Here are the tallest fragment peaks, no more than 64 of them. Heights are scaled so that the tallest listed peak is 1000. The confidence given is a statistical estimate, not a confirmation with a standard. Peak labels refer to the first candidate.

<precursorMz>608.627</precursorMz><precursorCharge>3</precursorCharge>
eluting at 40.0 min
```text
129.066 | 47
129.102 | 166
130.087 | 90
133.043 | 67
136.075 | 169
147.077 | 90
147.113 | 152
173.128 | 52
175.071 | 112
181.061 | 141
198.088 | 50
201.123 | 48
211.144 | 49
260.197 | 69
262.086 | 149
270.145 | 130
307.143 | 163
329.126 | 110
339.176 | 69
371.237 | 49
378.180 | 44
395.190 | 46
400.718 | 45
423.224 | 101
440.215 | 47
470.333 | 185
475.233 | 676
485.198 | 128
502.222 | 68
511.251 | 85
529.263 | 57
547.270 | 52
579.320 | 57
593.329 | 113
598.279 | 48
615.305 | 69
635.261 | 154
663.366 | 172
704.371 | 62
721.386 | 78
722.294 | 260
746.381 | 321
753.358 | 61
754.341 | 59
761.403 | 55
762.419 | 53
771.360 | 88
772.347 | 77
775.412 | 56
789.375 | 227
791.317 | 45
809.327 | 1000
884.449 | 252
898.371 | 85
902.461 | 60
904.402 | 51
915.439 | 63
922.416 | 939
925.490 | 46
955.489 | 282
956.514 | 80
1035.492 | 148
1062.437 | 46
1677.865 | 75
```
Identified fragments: 147.113 -> y1+ +K | 307.143 -> y2+ +C(cam) | 378.180 -> y3+ +A | 475.233 -> y4+ +P | 635.261 -> y5+ +C(cam) | 722.294 -> y6+ +S | 809.327 -> y7+ +S | 922.416 -> y8+ +I | 1035.492 -> y9+ +I | 175.071 -> b2+ +SS | 547.270 -> b6+ | 789.375 -> b8+ +NQ | 902.461 -> b9+ +I | 129.102 -> y1-H2O+ | 130.087 -> y1-NH3+ | 791.317 -> y7-H2O+ | 904.402 -> y8-H2O+ | 270.145 -> b3-H2O+ | 529.263 -> b6-H2O+ | 771.360 -> b8-H2O+ | 772.347 -> b8-NH3+ | 884.449 -> b9-H2O+ | 147.077 -> a2+ | 173.128 -> internal SL-CO | 201.123 -> internal SL | 329.126 -> internal C(cam)PA | 133.043 -> imm. C(cam)
ID: SSLSTANQIISSC(cam)PAC(cam)K, 99%
Chemical formula: C73H126N22O28S2; Calculated mass: 1822.8553 Da; Share of listed intensity explained: 61%; Bonds covered: 11 of 16; Protein's organism: Sordaria macrospora; Neutral mass: 1822.859 Da; Stretches of unproven order: L3-A6, N7-Q8

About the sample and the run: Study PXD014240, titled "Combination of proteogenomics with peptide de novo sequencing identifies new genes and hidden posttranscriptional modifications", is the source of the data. Taxon: Sordaria macrospora. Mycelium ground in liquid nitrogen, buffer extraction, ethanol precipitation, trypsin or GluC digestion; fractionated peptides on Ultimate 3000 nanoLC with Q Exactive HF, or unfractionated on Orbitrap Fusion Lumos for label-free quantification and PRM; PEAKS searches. Recorded for this sample: strain: R19027 (wild type); genotype: wild type; genome: PRJNA391581; material: mycelium; time: 7 days; medium: BMM liquid medium; method: trypsin digestion, pH 8. The proteins underwent trypsin digestion.